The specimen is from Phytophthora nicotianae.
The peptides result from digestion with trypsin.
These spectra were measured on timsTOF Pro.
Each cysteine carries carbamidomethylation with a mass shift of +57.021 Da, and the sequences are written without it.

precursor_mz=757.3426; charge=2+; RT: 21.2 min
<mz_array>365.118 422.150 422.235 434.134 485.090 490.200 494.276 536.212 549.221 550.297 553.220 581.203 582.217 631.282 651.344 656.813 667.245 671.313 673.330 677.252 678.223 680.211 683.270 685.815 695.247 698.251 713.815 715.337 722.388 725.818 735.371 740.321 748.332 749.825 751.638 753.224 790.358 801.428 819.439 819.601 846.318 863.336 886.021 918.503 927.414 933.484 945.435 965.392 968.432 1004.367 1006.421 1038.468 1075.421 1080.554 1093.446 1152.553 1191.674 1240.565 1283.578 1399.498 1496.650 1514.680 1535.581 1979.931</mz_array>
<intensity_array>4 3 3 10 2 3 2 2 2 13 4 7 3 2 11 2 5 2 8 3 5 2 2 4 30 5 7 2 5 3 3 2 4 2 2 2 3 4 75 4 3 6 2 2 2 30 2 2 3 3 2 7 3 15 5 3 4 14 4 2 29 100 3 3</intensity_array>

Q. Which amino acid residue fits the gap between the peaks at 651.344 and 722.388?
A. Gap: 71.044 | Match: alanine (A) | Residue mass: 71.037

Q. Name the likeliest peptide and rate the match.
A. SGECFNPATGAFQK
Match confidence: high

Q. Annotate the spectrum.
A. y8 (819.439), y9 (933.484), b6 (695.247), y10 (1080.554), y11 (1240.565), y5 (550.297), y6 (651.344), b4 (434.134), b5 (581.203), y13++ (713.815), b8 (863.336), y7 (722.388), b6-NH3 (678.223), y8-H2O (801.428), p-H2O++ (748.332), b11-NH3 (1075.421), b8-NH3 (846.318), y3 (422.235), int(CFN) (422.150), b10-NH3 (1004.367)

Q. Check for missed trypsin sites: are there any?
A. Zero.

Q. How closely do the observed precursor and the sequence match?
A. Error +2.6 ppm vs. calculated m/z 757.3406.

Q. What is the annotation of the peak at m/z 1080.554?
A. It is y10 at m/z 1080.554: the last 10 residues (FNPATGAFQK), charge 1+.

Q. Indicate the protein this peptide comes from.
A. WD repeat-containing protein 44 (AM588_10008273, A0A0W8DRX4), residues 62 to 75; number of other genes with the same peptide: 3.